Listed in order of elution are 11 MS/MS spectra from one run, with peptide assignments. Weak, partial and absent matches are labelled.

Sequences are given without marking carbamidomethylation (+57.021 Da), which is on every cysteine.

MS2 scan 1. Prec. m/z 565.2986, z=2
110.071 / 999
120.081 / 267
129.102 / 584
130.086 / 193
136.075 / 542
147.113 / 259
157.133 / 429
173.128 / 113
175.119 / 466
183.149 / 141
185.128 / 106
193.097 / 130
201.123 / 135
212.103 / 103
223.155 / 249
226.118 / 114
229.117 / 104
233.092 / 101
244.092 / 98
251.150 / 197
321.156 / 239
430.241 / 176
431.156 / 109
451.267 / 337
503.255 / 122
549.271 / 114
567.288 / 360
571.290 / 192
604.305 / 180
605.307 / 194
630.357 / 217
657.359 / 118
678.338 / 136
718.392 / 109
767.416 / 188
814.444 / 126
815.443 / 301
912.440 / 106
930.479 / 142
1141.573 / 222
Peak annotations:
y1: 175.119
y6: 604.305
b2: 201.123
y8: 814.444
y5: 503.255
a2: 173.128
y9-NH3: 912.440
Interpretation: ISDPLTSSPGR [90%]
Calculated mass: 1128.5775 Da | Cleavages seen: 5 of 10 | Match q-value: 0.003 | Protein match: DNA replication licensing factor MCM2 (Mcm2, P97310) | Protein positions: 20-30 | Residues whose order the peaks leave open: I1-S2, P4-L5, S7-G10

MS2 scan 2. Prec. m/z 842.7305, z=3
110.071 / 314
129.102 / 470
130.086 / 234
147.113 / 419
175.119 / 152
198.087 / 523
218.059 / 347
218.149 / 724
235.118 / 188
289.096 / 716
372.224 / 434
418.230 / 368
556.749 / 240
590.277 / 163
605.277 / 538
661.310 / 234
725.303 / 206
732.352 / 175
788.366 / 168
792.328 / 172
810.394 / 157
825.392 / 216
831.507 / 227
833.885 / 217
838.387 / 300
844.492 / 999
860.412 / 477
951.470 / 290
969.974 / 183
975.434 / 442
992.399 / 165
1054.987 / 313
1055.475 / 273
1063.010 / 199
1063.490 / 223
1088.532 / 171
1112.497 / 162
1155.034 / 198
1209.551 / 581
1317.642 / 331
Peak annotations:
y2: 218.149
b3: 289.096
y13: 1209.551
y13²⁺: 605.277
y10: 860.412
y1-H2O: 129.102
y11: 975.434
y1: 147.113
y4: 418.230
b2: 218.059
b12: 1317.642
imm H: 110.071
b21²⁺: 1054.987
b8: 838.387
b9: 951.470
y12²⁺: 556.749
y1-NH3: 130.086
y7: 661.310
b15²⁺: 833.885
b7: 725.303
y21²⁺: 1063.010
PH internal: 235.118
y19²⁺: 969.974
y8: 732.352
b10: 1088.532
y16²⁺: 788.366
y6: 590.277
y12: 1112.497
a8: 810.394
Interpretation: GCALADHLLHTQPHDGAAAGDAEAK [99%]
Calculated mass: 2525.1717 Da | Cleavages seen: 18 of 24 | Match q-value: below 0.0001 | Protein match: Tripeptidyl-peptidase 2 (Tpp2, Q64514) | Protein positions: 1141-1165 | Residues whose order the peaks leave open: G1-C2, A5-D6, T11-Q12, G16-A17, G20-D21, A22-E23

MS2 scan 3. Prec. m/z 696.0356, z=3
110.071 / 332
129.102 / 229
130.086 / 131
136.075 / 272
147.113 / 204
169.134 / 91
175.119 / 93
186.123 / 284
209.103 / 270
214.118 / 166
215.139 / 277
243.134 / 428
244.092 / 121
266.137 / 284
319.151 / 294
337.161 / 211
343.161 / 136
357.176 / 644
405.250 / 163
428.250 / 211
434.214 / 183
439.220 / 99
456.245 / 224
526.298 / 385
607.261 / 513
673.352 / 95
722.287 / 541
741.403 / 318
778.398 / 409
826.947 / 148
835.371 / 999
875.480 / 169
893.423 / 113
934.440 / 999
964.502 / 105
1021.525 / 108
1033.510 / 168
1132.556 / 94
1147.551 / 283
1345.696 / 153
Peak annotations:
y6: 778.398
imm H: 110.071
b7: 741.403
b3-H2O: 319.151
b5²⁺: 266.137
imm Y: 136.075
b2: 209.103
y1-H2O: 129.102
b3: 337.161
y1: 147.113
b4: 434.214
y15²⁺: 875.480
PPPL internal: 405.250
y11: 1345.696
y14²⁺: 826.947
y1-NH3: 130.086
y7: 893.423
y8: 1021.525
y3: 439.220
y11²⁺: 673.352
y9-NH3: 1132.556
Interpretation: HAQPPPLPVQKDPELYEK [99%]
Calculated mass: 2085.0895 Da | Cleavages seen: 10 of 17 | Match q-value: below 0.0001 | Protein match: SR-related and CTD-associated factor 8 (Scaf8, Q6DID3) | Protein positions: 1219-1236 | Residues whose order the peaks leave open: H1-A2, P6-L7, P8-Q10, P13-L15, Y16-E17
Probably co-isolated: IENVVLDANCSR, charge 2, m/z 695.34; its peaks: y1 175.119, b2 243.134, b3 357.176, b4 456.245, y5 607.261, y6 722.287, y7 835.371, y8 934.440, y9 1033.510, y10 1147.551

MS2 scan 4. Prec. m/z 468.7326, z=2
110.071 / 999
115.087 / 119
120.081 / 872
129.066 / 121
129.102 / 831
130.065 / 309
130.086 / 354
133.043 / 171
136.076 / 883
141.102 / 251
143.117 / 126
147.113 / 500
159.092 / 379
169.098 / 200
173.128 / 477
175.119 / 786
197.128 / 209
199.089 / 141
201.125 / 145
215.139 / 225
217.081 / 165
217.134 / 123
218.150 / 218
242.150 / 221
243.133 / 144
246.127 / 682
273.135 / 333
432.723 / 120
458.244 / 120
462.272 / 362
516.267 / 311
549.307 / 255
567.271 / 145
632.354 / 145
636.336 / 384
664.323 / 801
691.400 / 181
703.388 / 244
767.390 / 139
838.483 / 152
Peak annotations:
imm F: 120.081
y1-H2O: 129.102
y1: 147.113
y6: 636.336
imm W: 159.092
y4: 462.272
y1-NH3: 130.086
a2: 273.135
y5: 549.307
y2: 218.150
y2-NH3: 201.125
Interpretation: NWSSPFAK [99%]
Calculated mass: 935.4501 Da | Cleavages seen: 5 of 7 | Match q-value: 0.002 | Protein match: Aspartate--tRNA ligase, mitochondrial (Dars2, Q8BIP0) | Protein positions: 408-415 | Residues whose order the peaks leave open: N1-W2, P5-F6

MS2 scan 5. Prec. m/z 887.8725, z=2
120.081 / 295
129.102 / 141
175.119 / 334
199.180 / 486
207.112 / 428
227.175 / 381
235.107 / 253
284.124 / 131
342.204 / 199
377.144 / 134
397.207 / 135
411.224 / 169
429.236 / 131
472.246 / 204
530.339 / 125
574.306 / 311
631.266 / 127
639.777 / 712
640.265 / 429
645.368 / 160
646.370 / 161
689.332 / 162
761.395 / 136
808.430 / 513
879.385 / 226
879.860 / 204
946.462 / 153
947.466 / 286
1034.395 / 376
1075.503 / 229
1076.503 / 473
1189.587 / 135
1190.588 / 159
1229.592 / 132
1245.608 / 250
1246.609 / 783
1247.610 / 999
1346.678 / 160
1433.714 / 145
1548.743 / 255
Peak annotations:
y10²⁺: 639.777
a2: 207.112
y8-NH3: 1034.395
y1: 175.119
y4: 574.306
imm F: 120.081
b2: 235.107
y5: 689.332
FDN internal: 377.144
y10-NH3²⁺: 631.266
Interpretation: SFFDNISCDDNRER [90%]
Calculated mass: 1773.7377 Da | Cleavages seen: 5 of 13 | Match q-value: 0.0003 | Protein match: Protein LSM14 homolog A (Lsm14a, Q8K2F8) | Protein positions: 367-380 | Residues whose order the peaks leave open: S1-F2, F3-D4, N5-D9, N11-E13

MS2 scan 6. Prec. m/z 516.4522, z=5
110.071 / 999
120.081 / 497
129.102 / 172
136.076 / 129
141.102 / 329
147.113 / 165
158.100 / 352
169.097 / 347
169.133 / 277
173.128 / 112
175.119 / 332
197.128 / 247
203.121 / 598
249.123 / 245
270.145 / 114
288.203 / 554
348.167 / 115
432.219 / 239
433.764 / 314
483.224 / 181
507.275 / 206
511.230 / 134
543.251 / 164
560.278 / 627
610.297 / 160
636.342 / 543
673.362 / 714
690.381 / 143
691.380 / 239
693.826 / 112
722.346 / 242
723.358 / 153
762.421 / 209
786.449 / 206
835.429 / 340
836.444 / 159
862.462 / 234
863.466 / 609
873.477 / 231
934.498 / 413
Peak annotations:
imm H: 110.071
y5: 673.362
y4: 560.278
a2: 203.121
imm F: 120.081
y1: 175.119
y3: 432.219
y7: 873.477
y6: 786.449
y4-NH3: 543.251
y11²⁺: 693.826
Interpretation: MVADHLQFLHSECHSIIQQER [90%]
Calculated mass: 2577.2217 Da | Cleavages seen: 7 of 20 | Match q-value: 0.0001 | Protein match: Cullin-2 (Cul2, Q9D4H8) | Protein positions: 270-290 | Residues whose order the peaks leave open: M1-H10, S11-H14, Q19-E20

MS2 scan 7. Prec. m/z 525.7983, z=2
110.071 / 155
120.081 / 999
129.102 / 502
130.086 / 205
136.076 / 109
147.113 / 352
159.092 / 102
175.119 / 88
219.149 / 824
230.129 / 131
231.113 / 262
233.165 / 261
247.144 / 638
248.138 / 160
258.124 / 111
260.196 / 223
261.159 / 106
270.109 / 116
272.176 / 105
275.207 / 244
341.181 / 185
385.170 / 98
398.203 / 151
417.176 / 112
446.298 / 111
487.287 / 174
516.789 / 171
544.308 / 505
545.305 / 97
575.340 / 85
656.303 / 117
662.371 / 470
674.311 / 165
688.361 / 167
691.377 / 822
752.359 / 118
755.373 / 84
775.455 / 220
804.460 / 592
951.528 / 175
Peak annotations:
imm F: 120.081
y1-H2O: 129.102
y6: 662.371
y1: 147.113
y2: 260.196
y7: 775.455
y1-NH3: 130.086
precursor-H2O²⁺: 516.789
b6-H2O: 674.311
a2: 248.138
b2-H2O: 258.124
y4: 446.298
y5: 575.340
Interpretation: QFLSESVLK [90%]
Calculated mass: 1049.5757 Da | Cleavages seen: 6 of 8 | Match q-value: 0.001 | Protein match: Transcription elongation factor, mitochondrial (Tefm, Q5SSK3) | Protein positions: 304-312 | Residues whose order the peaks leave open: Q1-F2, S6-V7

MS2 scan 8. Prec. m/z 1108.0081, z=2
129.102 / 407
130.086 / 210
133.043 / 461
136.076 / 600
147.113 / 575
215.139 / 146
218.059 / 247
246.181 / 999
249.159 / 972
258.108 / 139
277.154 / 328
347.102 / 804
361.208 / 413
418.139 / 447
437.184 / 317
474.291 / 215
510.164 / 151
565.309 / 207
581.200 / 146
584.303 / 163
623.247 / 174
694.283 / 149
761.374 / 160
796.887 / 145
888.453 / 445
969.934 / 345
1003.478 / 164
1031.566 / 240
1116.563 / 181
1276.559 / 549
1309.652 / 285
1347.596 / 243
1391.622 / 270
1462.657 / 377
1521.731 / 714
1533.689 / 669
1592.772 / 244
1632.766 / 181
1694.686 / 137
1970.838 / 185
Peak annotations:
y2: 246.181
a2: 249.159
CGE internal: 347.102
y12: 1521.731
imm Y: 136.076
y1: 147.113
imm C(cam): 133.043
CGEA internal: 418.139
y3: 361.208
y1-H2O: 129.102
y16²⁺: 969.934
b2: 277.154
b3: 437.184
y10: 1309.652
CG internal: 218.059
y13: 1592.772
y8: 1031.566
y4: 474.291
y1-NH3: 130.086
b5: 623.247
y12²⁺: 761.374
b6: 694.283
y13²⁺: 796.887
GEA internal: 258.108
Interpretation: YICGEAPDYDRSQWLDVK [99%]
Calculated mass: 2214.0052 Da | Cleavages seen: 10 of 17 | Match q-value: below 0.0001 | Protein match: Glutathione S-transferase Mu 5 (Gstm5, P48774) | Protein positions: 36-53 | Residues whose order the peaks leave open: Y1-I2, G4-E5, P7-D8, Y9-D10, R11-W14

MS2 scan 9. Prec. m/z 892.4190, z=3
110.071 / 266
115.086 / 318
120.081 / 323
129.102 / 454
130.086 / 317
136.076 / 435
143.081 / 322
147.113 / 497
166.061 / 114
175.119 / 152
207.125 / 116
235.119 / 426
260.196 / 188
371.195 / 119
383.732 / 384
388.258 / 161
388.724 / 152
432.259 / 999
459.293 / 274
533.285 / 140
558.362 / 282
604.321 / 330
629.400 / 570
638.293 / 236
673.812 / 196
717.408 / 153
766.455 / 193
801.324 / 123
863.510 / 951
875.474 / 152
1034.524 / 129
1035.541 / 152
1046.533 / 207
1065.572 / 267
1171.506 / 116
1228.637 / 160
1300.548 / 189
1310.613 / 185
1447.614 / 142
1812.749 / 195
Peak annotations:
y9²⁺: 432.259
y9: 863.510
y7: 629.400
y1: 147.113
y1-H2O: 129.102
imm Y: 136.076
PH internal: 235.119
y8²⁺: 383.732
imm F: 120.081
b2: 143.081
a2: 115.086
y1-NH3: 130.086
y6: 558.362
y5: 459.293
y11: 1065.572
imm H: 110.071
b16: 1812.749
y8: 766.455
b12: 1300.548
y2: 260.196
y4: 388.258
y12: 1228.637
b13: 1447.614
y11²⁺: 533.285
b4: 371.195
PH-CO internal: 207.125
b11: 1171.506
Interpretation: AALDCSTSHLDEFYSDPHAVAGALK [99%]
Calculated mass: 2674.2333 Da | Cleavages seen: 14 of 24 | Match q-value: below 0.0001 | Protein match: Rho GTPase-activating protein 17 (Arhgap17, Q3UIA2) | Protein positions: 301-325 | Residues whose order the peaks leave open: L3-D4, C5-D11, S15-D16, G22-A23

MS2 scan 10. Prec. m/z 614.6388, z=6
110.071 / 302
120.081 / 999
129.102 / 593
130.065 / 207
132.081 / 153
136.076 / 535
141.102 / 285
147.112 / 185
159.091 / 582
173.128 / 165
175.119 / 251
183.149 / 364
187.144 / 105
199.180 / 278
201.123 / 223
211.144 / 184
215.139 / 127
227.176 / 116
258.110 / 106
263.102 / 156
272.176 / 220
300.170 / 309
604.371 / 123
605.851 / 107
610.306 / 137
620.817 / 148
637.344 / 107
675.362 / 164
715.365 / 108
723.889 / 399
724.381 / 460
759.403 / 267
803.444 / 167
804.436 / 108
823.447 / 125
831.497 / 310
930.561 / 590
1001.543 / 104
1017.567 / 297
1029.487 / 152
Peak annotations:
imm F: 120.081
imm W: 159.091
imm Y: 136.076
y12²⁺: 723.889
imm H: 110.071
y13²⁺: 759.403
y1: 175.119
y11²⁺: 675.362
y10-NH3²⁺: 610.306
y14²⁺: 823.447
y12-NH3²⁺: 715.365
Interpretation: WSDGSMSLHLGNEVFDVYKAPLQGDHNHLFIR [60%]; alternatively other [40%]

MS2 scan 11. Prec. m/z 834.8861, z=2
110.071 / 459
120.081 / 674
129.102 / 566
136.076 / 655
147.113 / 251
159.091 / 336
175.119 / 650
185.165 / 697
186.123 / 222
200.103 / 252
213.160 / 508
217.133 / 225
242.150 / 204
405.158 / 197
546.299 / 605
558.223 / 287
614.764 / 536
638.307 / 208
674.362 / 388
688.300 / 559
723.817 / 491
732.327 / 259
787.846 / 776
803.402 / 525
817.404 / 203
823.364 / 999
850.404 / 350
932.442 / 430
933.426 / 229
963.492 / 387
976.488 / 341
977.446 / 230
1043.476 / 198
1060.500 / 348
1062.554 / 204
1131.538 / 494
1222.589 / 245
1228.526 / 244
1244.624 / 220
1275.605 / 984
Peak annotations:
imm F: 120.081
y1: 175.119
y8: 963.492
y7: 850.404
y10: 1222.589
y9: 1062.554
Interpretation: SDPFCVLFIEDNGR [90%]
Calculated mass: 1667.7614 Da | Cleavages seen: 5 of 13 | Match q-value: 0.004 | Protein match: Copine-2 (Cpne2, P59108) | Protein positions: 44-57 | Residues whose order the peaks leave open: S1-F4, F8-G13

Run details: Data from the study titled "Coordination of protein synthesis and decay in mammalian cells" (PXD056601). Biological source: Mus musculus. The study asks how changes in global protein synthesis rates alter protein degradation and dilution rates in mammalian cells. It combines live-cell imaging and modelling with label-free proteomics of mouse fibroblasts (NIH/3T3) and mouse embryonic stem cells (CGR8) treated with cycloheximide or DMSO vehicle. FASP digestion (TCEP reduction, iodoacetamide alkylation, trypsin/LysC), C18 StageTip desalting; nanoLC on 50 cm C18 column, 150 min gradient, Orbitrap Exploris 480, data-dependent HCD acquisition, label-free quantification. Proteins were proteolysed with trypsin. The instrument was Orbitrap Exploris 480, and the fragmentation method was HCD.